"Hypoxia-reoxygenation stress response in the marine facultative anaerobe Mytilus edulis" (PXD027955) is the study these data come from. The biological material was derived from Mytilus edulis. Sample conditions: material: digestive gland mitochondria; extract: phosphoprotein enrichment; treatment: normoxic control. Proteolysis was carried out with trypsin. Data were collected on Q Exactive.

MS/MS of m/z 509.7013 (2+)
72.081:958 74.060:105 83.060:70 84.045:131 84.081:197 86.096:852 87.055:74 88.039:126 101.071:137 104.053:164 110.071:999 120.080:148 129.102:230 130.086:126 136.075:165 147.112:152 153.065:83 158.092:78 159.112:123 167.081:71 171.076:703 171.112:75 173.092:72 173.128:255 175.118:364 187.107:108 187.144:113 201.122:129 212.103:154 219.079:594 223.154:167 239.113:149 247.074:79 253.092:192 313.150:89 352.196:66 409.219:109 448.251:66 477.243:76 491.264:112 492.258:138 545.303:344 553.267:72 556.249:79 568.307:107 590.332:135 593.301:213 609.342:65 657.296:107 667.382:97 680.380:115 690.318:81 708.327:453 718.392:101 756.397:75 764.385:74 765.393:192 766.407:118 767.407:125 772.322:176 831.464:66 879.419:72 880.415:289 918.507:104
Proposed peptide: DMDTM[Oxidation]SFR, probability 99%
Mods: oxidation on M5
Mass error: -1.5 ppm
Explained intensity: 23%
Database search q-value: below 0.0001
Neutral mass: 1017.388 Da
Order not shown by the fragments: D1-M2, S6-F7
Ion assignments:
ion	m/z
imm(T)	74.060
a1	88.039
imm(M)	104.053
imm(F)	120.080
y1-NH3	158.092
y1	175.118
a2	219.079
b2	247.074
y3	409.219
y4	556.249
y5-CH4SO	593.301
y5	657.296
y6-CH4SO	708.327
y6	772.322